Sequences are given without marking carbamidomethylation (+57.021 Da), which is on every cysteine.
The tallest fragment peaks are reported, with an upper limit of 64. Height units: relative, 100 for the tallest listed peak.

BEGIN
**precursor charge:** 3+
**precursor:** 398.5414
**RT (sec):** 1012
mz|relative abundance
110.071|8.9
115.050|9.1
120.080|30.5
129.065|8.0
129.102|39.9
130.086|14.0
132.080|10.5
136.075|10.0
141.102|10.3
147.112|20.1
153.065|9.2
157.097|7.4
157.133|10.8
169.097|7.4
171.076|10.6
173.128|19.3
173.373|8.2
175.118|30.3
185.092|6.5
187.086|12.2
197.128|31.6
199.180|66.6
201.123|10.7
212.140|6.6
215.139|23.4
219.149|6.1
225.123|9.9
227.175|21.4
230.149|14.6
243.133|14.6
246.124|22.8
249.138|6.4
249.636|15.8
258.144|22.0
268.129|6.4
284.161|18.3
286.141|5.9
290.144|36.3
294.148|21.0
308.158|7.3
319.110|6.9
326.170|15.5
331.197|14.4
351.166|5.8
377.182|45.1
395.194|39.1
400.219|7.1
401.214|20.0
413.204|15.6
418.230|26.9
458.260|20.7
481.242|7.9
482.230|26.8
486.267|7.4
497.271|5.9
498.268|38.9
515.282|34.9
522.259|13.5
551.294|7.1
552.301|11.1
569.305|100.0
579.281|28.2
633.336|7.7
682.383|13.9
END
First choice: EITSLAPSTM(+15.99)K 0.99
Modifications: oxidation on M10; Theoretical neutral mass: 1192.6009 Da; Backbone bonds with an ion: 6 of 10; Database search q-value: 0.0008; From protein: Actin (A0A8R2A9Y3); Residues: 317-327; Species: Acyrthosiphon pisum; Order not fixed by the main ion series: E1-I2, T3-A6
Fragment ions: y1-18 129.102 | y1-17 130.086 | y1 147.112 | a2 215.139 | b2-18 225.123 | y2-64 230.149 | b2 243.133 | y5-64^2 258.144 | int. PST-18 268.129 | int. PST 286.141 | y5^2 290.144 | y2 294.148 | b3-18 326.170 | y3-64 331.197 | y3-18 377.182 | y3 395.194 | b4-18 413.204 | y4-64 418.230 | y4 482.230 | y5-64 515.282 | y5 579.281

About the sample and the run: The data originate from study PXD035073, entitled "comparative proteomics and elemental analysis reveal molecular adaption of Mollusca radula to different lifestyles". The biological source of the sample is Acyrthosiphon pisum. Proteomics of mollusc radulae compared a mineralized (chiton) and a nonmineralized (octopus) radula to identify proteins linked to iron mineralization and lifestyle adaptation. This deposit holds a chiton radula run. Conditions of this sample: material: radula. The digestion used trypsin. Fragment spectra were generated by HCD and measured on LTQ Orbitrap Velos.